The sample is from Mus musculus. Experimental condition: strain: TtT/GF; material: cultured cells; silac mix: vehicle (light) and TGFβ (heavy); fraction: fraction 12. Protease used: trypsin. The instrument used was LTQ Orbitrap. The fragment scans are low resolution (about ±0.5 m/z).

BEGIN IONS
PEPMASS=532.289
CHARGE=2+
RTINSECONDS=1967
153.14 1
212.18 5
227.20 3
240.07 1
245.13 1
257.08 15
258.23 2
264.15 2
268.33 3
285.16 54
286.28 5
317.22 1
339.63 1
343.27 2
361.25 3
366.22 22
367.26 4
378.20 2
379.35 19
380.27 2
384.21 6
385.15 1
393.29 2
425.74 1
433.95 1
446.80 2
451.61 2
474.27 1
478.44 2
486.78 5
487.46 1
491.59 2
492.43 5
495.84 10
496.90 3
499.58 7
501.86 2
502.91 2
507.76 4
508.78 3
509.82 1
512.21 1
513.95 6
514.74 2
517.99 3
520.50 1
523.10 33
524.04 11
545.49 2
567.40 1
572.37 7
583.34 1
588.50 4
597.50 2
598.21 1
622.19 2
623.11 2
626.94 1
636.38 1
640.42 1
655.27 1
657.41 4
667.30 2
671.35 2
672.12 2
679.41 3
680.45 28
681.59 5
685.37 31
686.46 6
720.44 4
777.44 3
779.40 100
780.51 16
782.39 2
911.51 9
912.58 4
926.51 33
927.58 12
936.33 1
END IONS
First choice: HFVGMLPEK(+6) (near certain)
Mods: a heavy SILAC label on K9
Calculated mass: 1062.5628 Da
Intensity explained: 74%
Cleavages seen: 6 of 8
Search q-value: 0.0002
Protein match: Destrin (Dstn, Q9R0P5)
Protein positions: 70-78
Taxon: Mus musculus
Observed mass: 1062.563 Da
Assigned peaks:
a2	257.08
y2-H2O	264.15
b2	285.16
y3-H2O	361.25
b3-H2O	366.22
y3	379.35
y3 isotope	380.27
b3	384.21
b3 isotope	385.15
y4	492.43
prec-H2O++	523.10
b5	572.37
a6	657.41
y6	680.45
y6 isotope	681.59
b6	685.37
b6 isotope	686.46
y7	779.40
y7 isotope	780.51
b8	911.51
b8 isotope	912.58
y8	926.51
y8 isotope	927.58